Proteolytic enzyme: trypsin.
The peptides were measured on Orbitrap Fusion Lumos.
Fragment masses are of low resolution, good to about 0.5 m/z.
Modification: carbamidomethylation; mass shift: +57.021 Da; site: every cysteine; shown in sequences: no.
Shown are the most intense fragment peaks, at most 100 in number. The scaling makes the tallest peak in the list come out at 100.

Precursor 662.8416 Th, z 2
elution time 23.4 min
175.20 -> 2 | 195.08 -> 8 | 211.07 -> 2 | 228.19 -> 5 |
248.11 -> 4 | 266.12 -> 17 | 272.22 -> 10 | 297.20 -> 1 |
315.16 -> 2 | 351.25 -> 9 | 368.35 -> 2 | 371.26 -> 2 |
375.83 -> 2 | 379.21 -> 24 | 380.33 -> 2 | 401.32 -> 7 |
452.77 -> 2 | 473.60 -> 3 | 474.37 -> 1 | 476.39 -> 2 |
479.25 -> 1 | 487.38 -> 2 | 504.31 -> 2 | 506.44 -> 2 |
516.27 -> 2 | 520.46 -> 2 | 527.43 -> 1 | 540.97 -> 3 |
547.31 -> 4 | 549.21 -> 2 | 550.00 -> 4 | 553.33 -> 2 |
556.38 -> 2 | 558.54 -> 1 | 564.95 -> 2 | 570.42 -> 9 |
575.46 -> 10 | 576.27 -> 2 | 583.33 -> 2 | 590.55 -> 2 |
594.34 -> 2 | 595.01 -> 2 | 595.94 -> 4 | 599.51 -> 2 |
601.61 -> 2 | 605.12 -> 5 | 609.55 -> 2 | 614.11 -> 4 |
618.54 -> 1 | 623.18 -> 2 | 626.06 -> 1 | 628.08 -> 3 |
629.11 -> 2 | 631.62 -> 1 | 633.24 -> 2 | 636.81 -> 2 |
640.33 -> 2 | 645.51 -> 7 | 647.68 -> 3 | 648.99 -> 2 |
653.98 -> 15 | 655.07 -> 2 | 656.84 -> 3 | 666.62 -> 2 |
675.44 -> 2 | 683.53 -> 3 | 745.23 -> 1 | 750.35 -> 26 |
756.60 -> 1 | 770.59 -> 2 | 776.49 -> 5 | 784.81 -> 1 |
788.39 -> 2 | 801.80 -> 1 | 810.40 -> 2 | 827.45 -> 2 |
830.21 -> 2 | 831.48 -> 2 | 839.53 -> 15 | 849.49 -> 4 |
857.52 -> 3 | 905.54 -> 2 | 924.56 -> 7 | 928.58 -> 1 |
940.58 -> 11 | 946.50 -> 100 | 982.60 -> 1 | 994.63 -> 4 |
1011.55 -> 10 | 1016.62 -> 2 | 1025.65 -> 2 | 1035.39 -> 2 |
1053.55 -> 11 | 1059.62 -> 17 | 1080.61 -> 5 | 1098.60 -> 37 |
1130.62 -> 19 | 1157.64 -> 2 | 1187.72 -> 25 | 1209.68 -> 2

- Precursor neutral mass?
  1323.669 Da, calculated as (m/z − 1.00728) × 2.

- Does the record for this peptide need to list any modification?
  No, there is none to report.

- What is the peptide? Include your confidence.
  HGALPVPHDEPR [99%]

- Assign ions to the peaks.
  y(2): 272.22
y(3): 401.32
y(4): 516.27
y(6): 750.35
y(6)^2+: 375.83
y(7): 849.49
y(8): 946.50
y(9): 1059.62
y(10): 1130.62
y(11): 1187.72
y(11)^2+: 594.34
b(2): 195.08
b(3): 266.12
b(4): 379.21
b(6): 575.46
b(9): 924.56
b(10): 1053.55
y(7)-H2O: 831.48
b(3)-H2O: 248.11
a(4): 351.25
a(10): 1025.65
parent-H2O^2+: 653.98
b(4) M+1: 380.33
b(6) M+1: 576.27

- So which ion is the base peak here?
  The m/z 946.50 peak is y(8), meaning the last 8 residues (PVPHDEPR), charge 1+.